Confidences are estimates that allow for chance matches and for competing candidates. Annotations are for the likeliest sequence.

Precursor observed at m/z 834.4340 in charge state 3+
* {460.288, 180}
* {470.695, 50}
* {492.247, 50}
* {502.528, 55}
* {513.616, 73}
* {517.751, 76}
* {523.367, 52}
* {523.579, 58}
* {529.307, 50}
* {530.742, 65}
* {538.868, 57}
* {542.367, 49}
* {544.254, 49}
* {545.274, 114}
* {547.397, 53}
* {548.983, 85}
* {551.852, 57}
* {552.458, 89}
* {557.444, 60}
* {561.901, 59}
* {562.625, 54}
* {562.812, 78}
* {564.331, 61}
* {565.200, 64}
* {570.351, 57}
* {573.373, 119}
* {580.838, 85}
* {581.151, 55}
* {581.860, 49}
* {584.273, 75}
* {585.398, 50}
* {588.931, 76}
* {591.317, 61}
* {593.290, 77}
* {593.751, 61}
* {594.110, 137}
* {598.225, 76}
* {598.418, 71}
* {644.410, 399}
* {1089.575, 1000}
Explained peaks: y4 at 460.288; y5 at 573.373; y6 at 644.410; y10 at 1089.575
Peptide: RTPGFTPADIENLMNEAAILTAR [toss-up, 60%]

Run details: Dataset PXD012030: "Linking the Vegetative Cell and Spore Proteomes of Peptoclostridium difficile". The sample under study is from Clostridioides difficile 630. The study compares the proteomes of Peptoclostridium difficile vegetative cells and spores. 15N-labelled vegetative cells are mixed with unlabelled spores for relative quantification of proteins shared or specific to each cell form. Recorded for this sample: strain: 630; method: 15N metabolic labelling; ZIC-HILIC fractionation; nanoLC FT-ICR MS/MS. The digestion used trypsin.